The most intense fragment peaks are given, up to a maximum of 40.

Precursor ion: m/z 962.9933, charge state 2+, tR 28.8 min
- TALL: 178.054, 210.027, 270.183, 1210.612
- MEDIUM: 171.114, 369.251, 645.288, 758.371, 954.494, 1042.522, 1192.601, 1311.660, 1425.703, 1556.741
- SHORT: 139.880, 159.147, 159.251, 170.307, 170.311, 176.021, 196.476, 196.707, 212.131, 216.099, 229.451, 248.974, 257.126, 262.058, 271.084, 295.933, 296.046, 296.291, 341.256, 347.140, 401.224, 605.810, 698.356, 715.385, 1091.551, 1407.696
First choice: GIVVMNTPAGNIISTAEHT, probability 99%
Modifications: none
Elemental formula: C82H137N23O28S
Calculated monoisotopic mass: 1923.9724 Da
Mass error: -0.2 ppm
Matched intensity: 63%
Cleavages seen: 10 of 18
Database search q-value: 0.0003
From protein: D-3-phosphoglycerate dehydrogenase (serA, Q1PZY1)
Organism: Kuenenia stuttgartiensis
Precursor neutral mass: 1923.972 Da
Peptide ends: one end was not made by the enzyme
Interpreted peaks: [(257.126, "y2 +HT"), (645.288, "y6"), (758.371, "y7 +I"), (1042.522, "y10 +GNI"), (1210.612, "y12 +PA"), (605.810, "y12^2"), (1311.660, "y13 +T"), (1425.703, "y14 +N"), (1556.741, "y15 +M"), (171.114, "b2 +GI"), (270.183, "b3 +V"), (369.251, "b4 +V"), (715.385, "b7 +MNT"), (1192.601, "y12-H2O"), (1407.696, "y14-H2O"), (698.356, "b7-NH3"), (341.256, "a4"), (954.494, "precursor-NH3^2"), (216.099, "NT internal"), (347.140, "MNT internal")]

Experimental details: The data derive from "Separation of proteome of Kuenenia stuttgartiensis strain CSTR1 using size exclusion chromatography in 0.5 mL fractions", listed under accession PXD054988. The sample was prepared from Candidatus Kuenenia stuttgartensis. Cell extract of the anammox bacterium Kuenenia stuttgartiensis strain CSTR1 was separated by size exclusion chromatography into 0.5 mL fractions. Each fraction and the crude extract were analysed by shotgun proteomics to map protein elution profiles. Recorded for this sample: run type: fraction series; strain: CSTR1; material: cell extract; extract: size exclusion fraction F17 (0.5 mL); fraction: F17. Digestion was done with trypsin. Instrument: Orbitrap Fusion; fragmentation: HCD.